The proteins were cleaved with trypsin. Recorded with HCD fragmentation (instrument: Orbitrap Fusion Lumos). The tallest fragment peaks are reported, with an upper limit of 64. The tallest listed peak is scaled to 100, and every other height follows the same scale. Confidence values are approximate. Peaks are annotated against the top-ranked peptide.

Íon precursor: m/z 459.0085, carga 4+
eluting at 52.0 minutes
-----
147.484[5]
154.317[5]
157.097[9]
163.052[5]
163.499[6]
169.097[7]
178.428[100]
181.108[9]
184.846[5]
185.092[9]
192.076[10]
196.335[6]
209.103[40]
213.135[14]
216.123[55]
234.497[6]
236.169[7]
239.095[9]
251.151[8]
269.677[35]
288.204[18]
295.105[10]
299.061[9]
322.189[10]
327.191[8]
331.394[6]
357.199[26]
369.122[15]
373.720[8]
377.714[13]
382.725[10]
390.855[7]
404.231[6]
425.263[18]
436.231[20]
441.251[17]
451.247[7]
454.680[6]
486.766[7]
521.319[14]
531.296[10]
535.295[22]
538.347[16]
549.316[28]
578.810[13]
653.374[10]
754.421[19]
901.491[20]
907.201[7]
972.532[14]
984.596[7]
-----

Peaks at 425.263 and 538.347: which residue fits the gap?
Spacing 113.084 -> leucine or isoleucine (L/I), residue mass 113.084.

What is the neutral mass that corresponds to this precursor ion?
A neutral mass of 1832.005 Da follows from (m/z − 1.00728) × 4.

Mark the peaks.
288.204 is y2+ +LR; 425.263 is y3+ +H; 213.135 is y3++; 538.347 is y4+ +L; 269.677 is y4++; 653.374 is y5+ +D; 327.191 is y5++; 754.421 is y6+ +T; 377.714 is y6++; 901.491 is y7+ +F; 451.247 is y7++; 972.532 is y8+ +A; 486.766 is y8++; 535.295 is y9++ +P; 357.199 is y9+++; 578.810 is y10++ +S; 441.251 is y15++++; 209.103 is b2+ +AH; 322.189 is b3+ +L; 436.231 is b4+ +N; 549.316 is b5+ +I; 382.725 is b7++ +KS; 521.319 is y4-NH3+; 373.720 is b7-H2O++; 181.108 is a2+; 157.097 is internal-SP-CO; 169.097 is internal-PA; 185.092 is internal-SP; 251.151 is internal-HL

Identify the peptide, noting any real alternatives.
AHLNIKSPAFTDLHLR, very high, 99%